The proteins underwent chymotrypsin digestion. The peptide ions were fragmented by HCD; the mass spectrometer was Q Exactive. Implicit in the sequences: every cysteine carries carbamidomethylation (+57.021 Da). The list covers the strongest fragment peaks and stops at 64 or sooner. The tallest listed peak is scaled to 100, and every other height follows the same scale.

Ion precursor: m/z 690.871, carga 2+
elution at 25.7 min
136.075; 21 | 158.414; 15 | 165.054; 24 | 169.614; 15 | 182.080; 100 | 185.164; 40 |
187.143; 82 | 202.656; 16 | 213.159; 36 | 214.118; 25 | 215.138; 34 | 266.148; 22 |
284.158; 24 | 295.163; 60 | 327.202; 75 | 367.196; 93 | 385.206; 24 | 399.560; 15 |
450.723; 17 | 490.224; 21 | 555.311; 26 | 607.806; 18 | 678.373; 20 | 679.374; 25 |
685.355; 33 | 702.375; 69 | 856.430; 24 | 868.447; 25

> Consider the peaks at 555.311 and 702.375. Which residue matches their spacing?
Taking the difference yields 147.064, in agreement with phenylalanine (F), residue mass 147.068.

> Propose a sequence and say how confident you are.
VLNVEFPSVTLY, probability 99%

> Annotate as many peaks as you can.
136.075 [imm(Y)] | 182.080 [y1] | 185.164 [a2] | 187.143 [internal TL-28] | 213.159 [b2] | 214.118 [internal NV] | 215.138 [internal TL] | 266.148 [internal PSV-18] | 284.158 [internal PSV] | 295.163 [y2] | 327.202 [b3] | 385.206 [internal PSVT] | 490.224 [internal NVEF] | 555.311 [b5] | 685.355 [b6-17] | 702.375 [b6] | 868.447 [b8-18]

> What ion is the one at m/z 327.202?
That's b3 at m/z 327.202, in other words the first 3 residues (VLN), charge 1+.